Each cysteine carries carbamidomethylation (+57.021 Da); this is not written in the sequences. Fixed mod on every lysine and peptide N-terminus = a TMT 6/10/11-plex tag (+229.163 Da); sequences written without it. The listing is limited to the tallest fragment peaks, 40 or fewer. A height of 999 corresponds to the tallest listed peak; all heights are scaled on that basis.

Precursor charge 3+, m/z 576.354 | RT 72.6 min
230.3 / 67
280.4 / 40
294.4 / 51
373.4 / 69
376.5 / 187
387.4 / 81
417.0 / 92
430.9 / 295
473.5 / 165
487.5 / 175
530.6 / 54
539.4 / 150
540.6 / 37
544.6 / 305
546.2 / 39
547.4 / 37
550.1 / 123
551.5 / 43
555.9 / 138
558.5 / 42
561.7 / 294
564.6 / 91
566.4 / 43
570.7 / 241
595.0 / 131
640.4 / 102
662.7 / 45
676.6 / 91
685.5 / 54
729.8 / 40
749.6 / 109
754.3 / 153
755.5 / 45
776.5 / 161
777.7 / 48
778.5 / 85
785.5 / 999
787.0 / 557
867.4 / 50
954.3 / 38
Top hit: KWSLNTYK 99%
Elemental formula: C73[13C]12H134N15[15N]3O19
Theoretical neutral mass: 1726.0386 Da
Matched intensity: 32%
Protein's organism: Homo sapiens
Residues the ladder does not order: none
What each peak is: 294.4 -> b1(2+) | 376.5 -> y1 | 387.4 -> b2(2+) | 430.9 -> b3(2+) | 487.5 -> b4(2+) | 539.4 -> y2 | 540.6 -> y2+i | 544.6 -> b5(2+) | 595.0 -> b6(2+) | 640.4 -> y3 | 676.6 -> b7(2+) | 754.3 -> y4 | 867.4 -> y5

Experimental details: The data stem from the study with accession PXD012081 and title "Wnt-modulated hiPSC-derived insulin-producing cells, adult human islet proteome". Origin (species): Homo sapiens. Digestion: trypsin. Fragmentation was carried out by CID, with Orbitrap Fusion as the instrument. Fragment m/z values are accurate only to about 0.5.